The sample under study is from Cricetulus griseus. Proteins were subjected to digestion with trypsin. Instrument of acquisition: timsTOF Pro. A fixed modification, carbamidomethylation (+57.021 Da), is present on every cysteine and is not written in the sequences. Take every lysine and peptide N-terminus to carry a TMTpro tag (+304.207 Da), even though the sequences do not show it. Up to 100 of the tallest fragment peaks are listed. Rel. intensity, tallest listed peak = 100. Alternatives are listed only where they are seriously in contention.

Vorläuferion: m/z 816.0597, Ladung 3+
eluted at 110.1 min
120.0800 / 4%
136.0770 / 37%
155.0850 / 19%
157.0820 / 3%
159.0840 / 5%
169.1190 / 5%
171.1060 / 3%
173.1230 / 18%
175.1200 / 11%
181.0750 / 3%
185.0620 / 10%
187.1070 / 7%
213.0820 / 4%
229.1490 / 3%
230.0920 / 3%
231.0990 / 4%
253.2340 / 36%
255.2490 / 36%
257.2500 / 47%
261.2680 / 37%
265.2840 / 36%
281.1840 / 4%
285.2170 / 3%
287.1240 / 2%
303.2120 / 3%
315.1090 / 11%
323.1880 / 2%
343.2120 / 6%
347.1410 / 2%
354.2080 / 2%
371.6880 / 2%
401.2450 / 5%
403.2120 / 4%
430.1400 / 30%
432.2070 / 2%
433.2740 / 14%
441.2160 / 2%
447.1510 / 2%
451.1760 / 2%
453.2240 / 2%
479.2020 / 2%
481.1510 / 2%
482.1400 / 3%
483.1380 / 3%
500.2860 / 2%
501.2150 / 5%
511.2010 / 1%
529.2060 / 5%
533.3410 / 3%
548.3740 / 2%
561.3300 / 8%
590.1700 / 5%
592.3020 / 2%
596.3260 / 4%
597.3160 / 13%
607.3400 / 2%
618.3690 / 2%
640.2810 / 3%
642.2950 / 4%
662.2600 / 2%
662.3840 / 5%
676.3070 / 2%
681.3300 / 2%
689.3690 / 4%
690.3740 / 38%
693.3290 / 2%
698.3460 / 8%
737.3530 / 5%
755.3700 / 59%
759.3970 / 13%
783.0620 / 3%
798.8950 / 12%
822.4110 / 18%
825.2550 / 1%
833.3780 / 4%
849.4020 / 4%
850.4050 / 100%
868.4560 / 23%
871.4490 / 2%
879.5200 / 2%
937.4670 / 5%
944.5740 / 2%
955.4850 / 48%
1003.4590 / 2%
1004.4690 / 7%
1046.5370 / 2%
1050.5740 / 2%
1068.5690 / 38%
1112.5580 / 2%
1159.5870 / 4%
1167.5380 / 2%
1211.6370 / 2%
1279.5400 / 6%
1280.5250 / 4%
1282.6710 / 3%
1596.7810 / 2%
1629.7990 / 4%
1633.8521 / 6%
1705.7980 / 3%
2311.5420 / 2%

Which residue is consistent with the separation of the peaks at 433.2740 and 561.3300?
Gap: 128.0560 | Match: glutamine (Q) | Residue mass: 128.0586

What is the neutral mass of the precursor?
2445.157 Da, where the mass equals 3 times (m/z − 1.00728).

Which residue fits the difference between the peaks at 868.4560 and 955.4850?
Observed 87.0290, residue mass 87.0320, matched to serine (S).

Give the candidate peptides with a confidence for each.
QQECPGCDVLSLGTYTASR, 0.99

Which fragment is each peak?
175.1200 (y(1)+); 698.3460 (y(6)+); 755.3700 (y(7)+); 868.4560 (y(8)+); 955.4850 (y(9)+); 1068.5690 (y(10)+); 1282.6710 (y(12)+); 1596.7810 (y(15)+); 798.8950 (y(15)++); 433.2740 (b(1)+); 561.3300 (b(2)+); 690.3740 (b(3)+); 850.4050 (b(4)+); 1004.4690 (b(6)+); 1279.5400 (b(8)+); 681.3300 (y(6)-NH3+); 737.3530 (y(7)-H2O+); 937.4670 (y(9)-H2O+); 1050.5740 (y(10)-H2O+); 833.3780 (b(4)-NH3+); 533.3410 (a(2)+); 662.3840 (a(3)+); 822.4110 (a(4)+); 430.1400 (PGCD internal); 529.2060 (PGCDV internal); 642.2950 (PGCDVL internal); 136.0770 (imm(Y))

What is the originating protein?
Alpha-1,6-mannosyl-glycoprotein 2-beta-N-acetylglucosaminyltransferase (Mgat2, G3IH20), residues 275 to 293.